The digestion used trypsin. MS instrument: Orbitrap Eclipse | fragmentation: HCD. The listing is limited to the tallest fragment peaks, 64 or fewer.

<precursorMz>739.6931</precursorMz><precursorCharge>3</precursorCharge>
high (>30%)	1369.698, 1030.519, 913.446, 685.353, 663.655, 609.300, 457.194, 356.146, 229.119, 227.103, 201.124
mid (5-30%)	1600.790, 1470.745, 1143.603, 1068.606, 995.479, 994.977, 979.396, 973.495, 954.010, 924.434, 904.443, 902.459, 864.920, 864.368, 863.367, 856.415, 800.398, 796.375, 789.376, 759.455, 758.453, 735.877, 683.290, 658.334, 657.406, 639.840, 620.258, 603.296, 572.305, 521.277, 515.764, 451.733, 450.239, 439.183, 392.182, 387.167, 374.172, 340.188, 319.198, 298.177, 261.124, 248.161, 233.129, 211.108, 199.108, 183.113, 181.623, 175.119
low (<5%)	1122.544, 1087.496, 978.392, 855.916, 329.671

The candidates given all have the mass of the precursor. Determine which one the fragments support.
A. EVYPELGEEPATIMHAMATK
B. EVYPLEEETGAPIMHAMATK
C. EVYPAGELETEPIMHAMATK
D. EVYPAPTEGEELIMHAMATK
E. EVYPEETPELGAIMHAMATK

E

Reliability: 99%
What each peak is:
- 199.108: internal TP
- 201.124: a2
- 211.108: b2-H2O
- 227.103: internal PE
- 229.119: b2
- 233.129: internal YP-CO
- 248.161: y2
- 261.124: internal YP
- 319.198: y3
- 329.671: y6²⁺
- 340.188: internal PEL
- 356.146: internal PEE
- 374.172: b3-H2O
- 392.182: b3
- 450.239: y4
- 451.733: y8²⁺
- 457.194: internal PEET
- 515.764: y10²⁺
- 521.277: y5
- 572.305: y11²⁺
- 609.300: y17³⁺
- 658.334: y6
- 663.655: y18³⁺
- 683.290: internal PEETPE
- 685.353: y13²⁺
- 735.877: y14²⁺
- 789.376: y7
- 800.398: y15²⁺
- 855.916: y16-H2O²⁺
- 856.415: y16-NH3²⁺
- 864.920: y16²⁺
- 902.459: y8
- 904.443: y17-H2O²⁺
- 913.446: y17²⁺
- 973.495: y9
- 994.977: y18²⁺
- 995.479: y18²⁺+i
- 1030.519: y10
- 1143.603: y11
- 1369.698: y13
- 1470.745: y14